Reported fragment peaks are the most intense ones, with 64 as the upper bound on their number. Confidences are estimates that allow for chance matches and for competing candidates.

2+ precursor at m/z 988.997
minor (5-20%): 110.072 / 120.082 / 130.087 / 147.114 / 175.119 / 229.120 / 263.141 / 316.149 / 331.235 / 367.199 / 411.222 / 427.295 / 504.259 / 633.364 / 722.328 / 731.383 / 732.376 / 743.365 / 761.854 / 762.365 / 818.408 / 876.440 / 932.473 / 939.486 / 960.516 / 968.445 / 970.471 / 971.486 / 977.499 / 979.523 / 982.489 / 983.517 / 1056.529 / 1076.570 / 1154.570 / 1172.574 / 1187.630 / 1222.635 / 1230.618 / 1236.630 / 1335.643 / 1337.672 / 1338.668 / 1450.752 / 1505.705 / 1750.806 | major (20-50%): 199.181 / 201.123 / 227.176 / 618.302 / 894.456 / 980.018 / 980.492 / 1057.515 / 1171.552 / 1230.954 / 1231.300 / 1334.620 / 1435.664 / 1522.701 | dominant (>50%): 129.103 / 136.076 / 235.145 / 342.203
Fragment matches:
110.072	H immonium
129.103	y1-18
130.087	y1-17
136.076	Y immonium
147.114	y1
199.181	a2
201.123	internal IS
227.176	b2
229.120	internal LD
316.149	internal DIS
342.203	b3
367.199	y3
504.259	y4
618.302	y5
731.383	y6
761.854	y12^2
894.456	y7
1057.515	y8
1171.552	y9
1334.620	y10
1435.664	y11
1522.701	y12
1750.806	y14
Peptide call: ILDISTYNYYINHYGK (0.99)
PTMs: none | Molecular formula: C93H133N21O27 | Bond coverage: 13 of 15 | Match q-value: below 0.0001 | Source protein: tRNA-guanine(15) transglycosylase (tgtA, Q6LZL5) | Residues: 474-489 | Residues whose order the peaks leave open: Y14-G15

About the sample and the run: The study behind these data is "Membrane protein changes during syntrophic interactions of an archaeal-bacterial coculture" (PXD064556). The study's record names Nitratidesulfovibrio vulgaris str. Hildenborough and Methanococcus maripaludis S2. Recorded for this sample: treatment: monoculture; material: whole cells; medium: CCMA medium, anaerobic, 37 °C; time: stationary phase. The digest was prepared with trypsin. MS2 spectra: HCD, acquired on Orbitrap Exploris 480.